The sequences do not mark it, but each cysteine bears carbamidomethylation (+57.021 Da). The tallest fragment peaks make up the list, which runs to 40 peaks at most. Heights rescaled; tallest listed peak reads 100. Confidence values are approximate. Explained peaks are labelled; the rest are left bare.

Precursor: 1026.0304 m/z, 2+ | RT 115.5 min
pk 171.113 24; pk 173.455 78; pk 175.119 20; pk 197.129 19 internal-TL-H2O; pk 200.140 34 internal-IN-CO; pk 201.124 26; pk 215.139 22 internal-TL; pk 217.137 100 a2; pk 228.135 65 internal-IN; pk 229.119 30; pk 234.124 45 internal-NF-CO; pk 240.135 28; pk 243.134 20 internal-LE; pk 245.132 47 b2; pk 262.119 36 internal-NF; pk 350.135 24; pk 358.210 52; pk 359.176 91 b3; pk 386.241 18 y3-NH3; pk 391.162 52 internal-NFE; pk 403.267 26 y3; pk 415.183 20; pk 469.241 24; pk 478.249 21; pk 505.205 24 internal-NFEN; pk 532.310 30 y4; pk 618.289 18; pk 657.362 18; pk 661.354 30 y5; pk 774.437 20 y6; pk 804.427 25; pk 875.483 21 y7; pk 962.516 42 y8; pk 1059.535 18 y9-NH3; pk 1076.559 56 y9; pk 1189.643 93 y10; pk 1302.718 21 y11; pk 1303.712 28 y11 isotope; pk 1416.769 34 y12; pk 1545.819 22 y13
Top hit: MINFENILNSTLEEQKK
Chance of being right: 99%
Formula: C89H147N23O30S | Precursor mass error: +2.8 ppm | Share of listed intensity explained: 71% | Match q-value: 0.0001 | Source protein: Pseudaminic acid synthase (pseI, D5RFF8) | Position in protein: 1-17 | Organism: Fusobacterium nucleatum | Observed mass: 2050.046 Da | Order not fixed by the main ion series: M1-I2, Q15-K17

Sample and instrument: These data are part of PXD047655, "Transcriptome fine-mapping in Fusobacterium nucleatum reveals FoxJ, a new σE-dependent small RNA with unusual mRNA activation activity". Species sampled: Fusobacterium nucleatum subsp. nucleatum ATCC 23726. Conditions of this sample: strain: ATCC 23726; material: cells; genome: NZ_CP028109.1. The sample was digested using trypsin. Spectra were acquired by HCD fragmentation; the instrument was Orbitrap Fusion.